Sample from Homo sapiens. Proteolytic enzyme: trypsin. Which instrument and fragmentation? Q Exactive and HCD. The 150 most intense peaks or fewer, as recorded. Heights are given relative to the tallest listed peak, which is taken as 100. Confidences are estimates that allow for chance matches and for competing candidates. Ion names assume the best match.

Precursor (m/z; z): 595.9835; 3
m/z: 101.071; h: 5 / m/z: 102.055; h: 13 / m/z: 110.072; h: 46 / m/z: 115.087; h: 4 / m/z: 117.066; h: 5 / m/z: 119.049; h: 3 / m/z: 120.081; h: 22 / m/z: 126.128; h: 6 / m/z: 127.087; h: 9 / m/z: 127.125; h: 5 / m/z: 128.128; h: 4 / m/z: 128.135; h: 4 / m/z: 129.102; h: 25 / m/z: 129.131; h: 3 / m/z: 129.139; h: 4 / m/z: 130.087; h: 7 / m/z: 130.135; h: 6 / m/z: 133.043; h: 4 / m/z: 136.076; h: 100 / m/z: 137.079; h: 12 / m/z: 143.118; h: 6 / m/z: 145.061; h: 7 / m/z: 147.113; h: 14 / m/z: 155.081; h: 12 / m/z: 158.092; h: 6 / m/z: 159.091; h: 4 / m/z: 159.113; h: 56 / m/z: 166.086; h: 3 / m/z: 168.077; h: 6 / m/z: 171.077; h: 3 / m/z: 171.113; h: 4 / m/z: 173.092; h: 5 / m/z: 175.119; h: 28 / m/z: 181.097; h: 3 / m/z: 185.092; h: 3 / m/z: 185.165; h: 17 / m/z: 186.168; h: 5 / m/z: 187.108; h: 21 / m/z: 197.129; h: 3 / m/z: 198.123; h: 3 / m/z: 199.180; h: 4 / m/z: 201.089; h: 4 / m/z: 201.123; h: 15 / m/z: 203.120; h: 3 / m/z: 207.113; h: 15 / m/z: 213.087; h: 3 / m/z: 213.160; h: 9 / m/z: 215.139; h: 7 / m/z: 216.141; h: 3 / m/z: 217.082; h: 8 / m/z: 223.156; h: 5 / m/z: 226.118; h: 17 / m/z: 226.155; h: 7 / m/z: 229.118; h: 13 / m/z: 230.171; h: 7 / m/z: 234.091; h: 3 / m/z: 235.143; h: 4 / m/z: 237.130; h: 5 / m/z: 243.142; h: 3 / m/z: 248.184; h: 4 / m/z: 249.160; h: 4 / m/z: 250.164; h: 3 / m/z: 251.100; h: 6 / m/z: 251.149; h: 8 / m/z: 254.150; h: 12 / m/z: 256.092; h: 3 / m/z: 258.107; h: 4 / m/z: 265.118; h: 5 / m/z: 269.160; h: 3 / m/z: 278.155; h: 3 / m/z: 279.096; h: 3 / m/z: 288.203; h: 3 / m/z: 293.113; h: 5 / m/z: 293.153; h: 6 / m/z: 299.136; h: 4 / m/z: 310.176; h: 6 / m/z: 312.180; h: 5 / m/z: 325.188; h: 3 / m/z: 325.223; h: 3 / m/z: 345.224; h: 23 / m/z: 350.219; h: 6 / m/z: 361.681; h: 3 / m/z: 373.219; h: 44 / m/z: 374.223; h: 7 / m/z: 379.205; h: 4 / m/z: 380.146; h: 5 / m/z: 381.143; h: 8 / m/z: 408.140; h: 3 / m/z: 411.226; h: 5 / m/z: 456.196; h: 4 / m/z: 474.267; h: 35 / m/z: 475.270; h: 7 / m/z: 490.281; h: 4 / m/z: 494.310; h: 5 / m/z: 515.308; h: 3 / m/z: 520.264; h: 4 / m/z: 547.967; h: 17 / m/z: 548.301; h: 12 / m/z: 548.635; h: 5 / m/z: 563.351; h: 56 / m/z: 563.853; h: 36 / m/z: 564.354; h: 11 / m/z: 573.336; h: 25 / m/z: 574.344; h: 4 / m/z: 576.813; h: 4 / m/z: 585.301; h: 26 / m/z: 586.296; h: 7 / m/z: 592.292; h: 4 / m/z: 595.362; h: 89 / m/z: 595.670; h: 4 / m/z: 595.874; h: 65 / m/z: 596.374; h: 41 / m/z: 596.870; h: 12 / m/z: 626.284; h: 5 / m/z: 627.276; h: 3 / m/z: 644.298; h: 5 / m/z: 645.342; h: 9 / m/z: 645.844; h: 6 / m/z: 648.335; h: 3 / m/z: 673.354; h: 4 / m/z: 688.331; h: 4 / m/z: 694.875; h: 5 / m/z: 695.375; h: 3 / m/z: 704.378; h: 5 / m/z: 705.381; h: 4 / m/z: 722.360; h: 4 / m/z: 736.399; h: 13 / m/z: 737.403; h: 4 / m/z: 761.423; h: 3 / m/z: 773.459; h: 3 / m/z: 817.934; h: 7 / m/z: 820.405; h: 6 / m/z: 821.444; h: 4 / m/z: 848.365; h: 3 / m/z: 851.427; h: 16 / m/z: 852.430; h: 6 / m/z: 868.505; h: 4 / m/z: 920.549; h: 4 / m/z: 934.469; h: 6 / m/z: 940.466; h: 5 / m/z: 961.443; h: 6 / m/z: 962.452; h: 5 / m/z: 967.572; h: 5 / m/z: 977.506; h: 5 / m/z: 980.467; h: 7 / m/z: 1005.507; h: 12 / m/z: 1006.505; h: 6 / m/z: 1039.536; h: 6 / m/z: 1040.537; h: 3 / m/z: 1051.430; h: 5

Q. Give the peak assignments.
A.
- 110.072: imm H
- 373.219: y3
- 175.119: y1
- 585.301: y5
- 120.081: imm F
- 547.967: y15 3+
- 851.427: y7-H2O
- 254.150: internal PGV
- 548.301: y15 3+ iso1
- 645.342: y11 2+
- 374.223: y3 iso1
- 145.061: b2
- 293.153: y5 2+
- 852.430: y7-H2O iso1
- 158.092: y1-NH3
- 1039.536: y9
- 645.844: y11 2+ iso1
- 350.219: internal VHL
- 548.635: y15 3+ iso2
- 117.066: a2
- 940.466: y8
- 694.875: y12 2+
- 821.444: y15 2+
- 722.360: y6
- 576.813: y10 2+
- 490.281: internal PGVVH
- 299.136: b4
- 520.264: y9 2+
- 361.681: y6 2+
- 1040.537: y9 iso1
- 695.375: y12 2+ iso1

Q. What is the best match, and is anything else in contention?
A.
1. GSPGVVHLVAFHPDPTR - 0.99